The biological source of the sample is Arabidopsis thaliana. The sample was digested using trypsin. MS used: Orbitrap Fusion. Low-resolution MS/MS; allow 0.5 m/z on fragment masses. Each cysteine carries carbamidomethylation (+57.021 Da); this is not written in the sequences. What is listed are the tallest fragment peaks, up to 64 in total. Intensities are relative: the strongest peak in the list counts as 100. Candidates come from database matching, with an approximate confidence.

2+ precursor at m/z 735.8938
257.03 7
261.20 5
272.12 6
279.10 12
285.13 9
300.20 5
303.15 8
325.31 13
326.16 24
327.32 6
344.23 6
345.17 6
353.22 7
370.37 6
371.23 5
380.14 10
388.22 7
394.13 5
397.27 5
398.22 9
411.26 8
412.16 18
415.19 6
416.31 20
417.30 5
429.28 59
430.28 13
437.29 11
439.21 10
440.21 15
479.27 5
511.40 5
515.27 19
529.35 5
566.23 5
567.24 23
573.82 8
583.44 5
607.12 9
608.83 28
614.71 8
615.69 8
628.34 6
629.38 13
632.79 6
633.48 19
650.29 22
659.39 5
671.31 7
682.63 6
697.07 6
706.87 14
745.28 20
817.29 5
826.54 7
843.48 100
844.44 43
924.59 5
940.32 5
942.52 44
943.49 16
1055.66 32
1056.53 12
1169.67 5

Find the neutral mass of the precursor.
1469.773 Da, obtained as 2 × (m/z − 1.00728).

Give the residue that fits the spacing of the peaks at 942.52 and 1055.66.
With a residue mass of 113.08, leucine or isoleucine (L/I) matches the gap of 113.14.

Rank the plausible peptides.
GSSALIVPSTEPANK (99%)

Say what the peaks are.
  843.48 y8
  429.28 y4
  942.52 y9
  844.44 y8 iso1
  1055.66 y10
  416.31 b5
  943.49 y9 iso1
  430.28 y4 iso1
  1056.53 y10 iso1
  398.22 b5-H2O
  285.13 b4-H2O
  303.15 b4
  411.26 y4-H2O
  826.54 y8-NH3
  388.22 a5
  628.34 b7
  529.35 b6
  417.30 b5 iso1
  924.59 y9-H2O
  659.39 y6
  511.40 b6-H2O
  261.20 y2

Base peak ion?
The ion observed at m/z 843.48 is y8. It represents the last 8 residues (PSTEPANK), charge 1+.